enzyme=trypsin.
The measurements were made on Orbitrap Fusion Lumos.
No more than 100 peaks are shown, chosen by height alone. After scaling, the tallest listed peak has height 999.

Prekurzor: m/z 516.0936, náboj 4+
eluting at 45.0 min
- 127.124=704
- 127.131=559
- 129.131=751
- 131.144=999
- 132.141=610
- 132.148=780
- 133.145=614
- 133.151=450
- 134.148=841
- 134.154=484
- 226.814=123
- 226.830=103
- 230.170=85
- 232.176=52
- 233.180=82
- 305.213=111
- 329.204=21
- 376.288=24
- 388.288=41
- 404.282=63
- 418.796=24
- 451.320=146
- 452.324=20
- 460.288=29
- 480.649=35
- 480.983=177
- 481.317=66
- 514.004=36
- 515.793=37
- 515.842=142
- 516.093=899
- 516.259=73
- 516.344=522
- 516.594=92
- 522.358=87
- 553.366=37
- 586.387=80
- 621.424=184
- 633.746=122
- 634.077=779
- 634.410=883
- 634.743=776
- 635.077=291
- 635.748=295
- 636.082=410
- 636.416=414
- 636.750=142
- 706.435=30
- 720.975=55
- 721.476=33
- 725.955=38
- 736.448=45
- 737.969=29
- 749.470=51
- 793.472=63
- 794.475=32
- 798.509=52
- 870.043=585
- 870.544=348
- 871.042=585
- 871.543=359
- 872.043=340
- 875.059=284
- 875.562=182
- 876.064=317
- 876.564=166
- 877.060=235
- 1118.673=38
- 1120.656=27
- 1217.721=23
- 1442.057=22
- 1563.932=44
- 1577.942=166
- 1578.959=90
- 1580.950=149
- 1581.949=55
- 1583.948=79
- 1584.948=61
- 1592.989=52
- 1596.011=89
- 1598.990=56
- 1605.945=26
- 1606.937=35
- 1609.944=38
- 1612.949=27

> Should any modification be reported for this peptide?
Yes. Mods: a TMTpro tag on the N-terminus, a TMTpro tag on K2, a TMTpro tag on K3 and a TMTpro tag on K8.

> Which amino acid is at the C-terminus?
Lysine, symbol K.

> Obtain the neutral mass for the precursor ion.
Multiplying (m/z − 1.00728) by 4 gives a neutral mass of 2060.345 Da.

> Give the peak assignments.
- 451.320: y1 +K[TMTpro]
- 522.358: y2 +A
- 621.424: y3 +V
- 736.448: y4 +D
- 793.472: y5 +G
- 553.366: y7³⁺ +K[TMTpro]K[TMTpro]
- 404.282: b1 +[TMTpro]-V
- 418.796: b2²⁺ +K[TMTpro]
- 720.975: b5²⁺ +K[TMTpro]GD
- 480.983: b5³⁺
- 514.004: b6³⁺ +V
- 376.288: a1
- 516.093: precursor⁴⁺
- 305.213: cleaved tag
- 127.124: reporter
- 127.131: reporter
- 129.131: reporter
- 131.144: reporter
- 132.141: reporter
- 132.148: reporter
- 133.145: reporter
- 133.151: reporter
- 134.148: reporter
- 134.154: reporter
- 452.324: y1 13C
- 481.317: b5³⁺ 13C
- 516.344: precursor⁴⁺ 13C
- 516.594: precursor⁴⁺ 13C2
- 721.476: b5²⁺ 13C
- 794.475: y5 13C

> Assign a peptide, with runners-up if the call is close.
[TMTpro]-VK[TMTpro]K[TMTpro]GDVAK[TMTpro]
Match confidence: 0.99

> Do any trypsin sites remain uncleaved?
2, located after K2 and K3.